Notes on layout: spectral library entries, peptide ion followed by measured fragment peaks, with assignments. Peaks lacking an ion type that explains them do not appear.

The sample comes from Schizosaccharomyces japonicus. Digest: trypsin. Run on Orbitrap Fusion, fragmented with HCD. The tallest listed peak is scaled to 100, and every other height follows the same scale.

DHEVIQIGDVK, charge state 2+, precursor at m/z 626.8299
<peaks>
- 129.10 (13) y1-18
- 147.11 (21) y1
- 246.18 (41) y2
- 253.09 (94) b2
- 382.13 (77) b3
- 481.20 (52) b4
- 531.32 (34) y5
- 569.31 (42) y10^2
- 594.29 (45) b5
- 617.82 (55) precursor-18^2
- 659.37 (43) y6
- 722.35 (27) b6
- 772.45 (65) y7
- 835.44 (28) b7
- 871.52 (86) y8
- 1000.56 (100) y9
- 1007.48 (44) b9
</peaks>
Match probability: 0.99